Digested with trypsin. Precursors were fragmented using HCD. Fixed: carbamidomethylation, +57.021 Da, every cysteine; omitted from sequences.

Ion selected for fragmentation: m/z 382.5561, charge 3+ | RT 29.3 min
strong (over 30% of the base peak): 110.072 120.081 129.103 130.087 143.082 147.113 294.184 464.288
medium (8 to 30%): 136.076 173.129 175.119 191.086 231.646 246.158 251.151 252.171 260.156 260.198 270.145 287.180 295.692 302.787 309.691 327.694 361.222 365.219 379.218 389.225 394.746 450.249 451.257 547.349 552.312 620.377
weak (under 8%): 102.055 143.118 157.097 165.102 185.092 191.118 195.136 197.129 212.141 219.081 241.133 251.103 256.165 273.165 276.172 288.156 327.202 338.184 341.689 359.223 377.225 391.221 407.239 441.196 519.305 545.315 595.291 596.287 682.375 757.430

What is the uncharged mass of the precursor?
The neutral mass is 1144.646 Da, from (m/z − 1.00728) × 3.

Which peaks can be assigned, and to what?
110.072: Imm-H, 120.081: Imm-F, 129.103: y1-H2O, 130.087: y1-NH3, 147.113: y1, 157.097: internal-GV, 212.141: b2-CH4SO, 251.151: internal-IH, 256.165: internal-GVV, 276.172: y2-H2O, 294.184: y2, 327.202: internal-GVVA, 341.689: b6 2+, 361.222: a3, 365.219: y3, 379.218: y7 2+, 389.225: b3, 391.221: b7 2+, 407.239: internal-IHGV, 464.288: y4, 519.305: b5-CH4SO, 620.377: y6, 682.375: b6, 757.430: y7

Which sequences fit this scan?
  M[Oxidation]KIHGVVAFK | confident, 99%

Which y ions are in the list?
y1, y2, y3, y4, y6 and y7.

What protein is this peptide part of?
Neurexin-1 (Nrxn1, Q9CS84, Mus musculus), residues 470 to 479; number of other genes with the same peptide: 2.